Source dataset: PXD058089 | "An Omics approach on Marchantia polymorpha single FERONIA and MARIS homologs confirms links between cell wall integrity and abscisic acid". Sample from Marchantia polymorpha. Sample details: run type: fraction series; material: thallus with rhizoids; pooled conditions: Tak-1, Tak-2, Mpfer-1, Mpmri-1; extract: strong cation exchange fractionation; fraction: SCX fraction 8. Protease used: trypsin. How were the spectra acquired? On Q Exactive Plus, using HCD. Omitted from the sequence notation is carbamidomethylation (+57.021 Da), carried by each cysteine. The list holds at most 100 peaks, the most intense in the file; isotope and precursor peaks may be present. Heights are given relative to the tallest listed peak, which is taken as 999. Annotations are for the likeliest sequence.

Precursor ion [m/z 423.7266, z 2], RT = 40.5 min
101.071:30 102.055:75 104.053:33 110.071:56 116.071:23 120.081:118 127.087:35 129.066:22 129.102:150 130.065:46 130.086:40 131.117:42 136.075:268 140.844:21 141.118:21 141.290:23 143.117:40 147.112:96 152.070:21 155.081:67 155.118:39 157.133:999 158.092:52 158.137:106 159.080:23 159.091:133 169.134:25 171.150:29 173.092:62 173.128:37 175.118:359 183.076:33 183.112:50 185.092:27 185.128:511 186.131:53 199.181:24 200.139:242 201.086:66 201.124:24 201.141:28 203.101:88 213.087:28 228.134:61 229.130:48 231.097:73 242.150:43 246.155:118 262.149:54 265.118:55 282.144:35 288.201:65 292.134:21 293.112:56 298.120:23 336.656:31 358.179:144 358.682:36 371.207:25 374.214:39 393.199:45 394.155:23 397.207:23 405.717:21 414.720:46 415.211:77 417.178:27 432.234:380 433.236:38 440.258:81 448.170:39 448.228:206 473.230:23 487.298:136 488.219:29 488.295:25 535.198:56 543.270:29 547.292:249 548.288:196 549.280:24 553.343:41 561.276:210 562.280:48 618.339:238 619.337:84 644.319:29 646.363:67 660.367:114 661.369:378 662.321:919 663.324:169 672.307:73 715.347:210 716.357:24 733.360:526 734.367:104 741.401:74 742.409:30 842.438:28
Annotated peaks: 175.118 is y1 +R, 246.155 is y2 +A, 432.234 is y3 +W, 561.276 is y4 +E, 662.321 is y5 +T, 733.360 is y6 +A, 185.128 is b2 +LA, 158.092 is y1-NH3, 229.130 is y2-NH3, 543.270 is y4-H2O, 715.347 is y6-H2O, 358.179 is y6-H2O²⁺, 397.207 is b4-H2O, 157.133 is a2, 414.720 is p-H2O²⁺, 155.081 is AT-H2O internal, 173.092 is AT internal, 203.101 is TE-CO internal, 213.087 is TE-H2O internal, 231.097 is TE internal, 417.178 is TEW internal, 102.055 is imm E, 159.091 is imm W, 158.137 is a2 iso1, 186.131 is b2 iso1, 358.682 is y6-H2O²⁺ iso1, 433.236 is y3 iso1, 562.280 is y4 iso1, 663.324 is y5 iso1, 734.367 is y6 iso1
Peptide call: LATEWAR
P(correct): 0.99
Alternative assignments: none
Modified residues: none | Chemical formula: C38H59N11O11 | Calculated monoisotopic mass: 845.4396 Da | Precursor error: -1.1 ppm | Backbone bonds with an ion: 6 of 6 | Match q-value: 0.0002 | Order taken from the database: none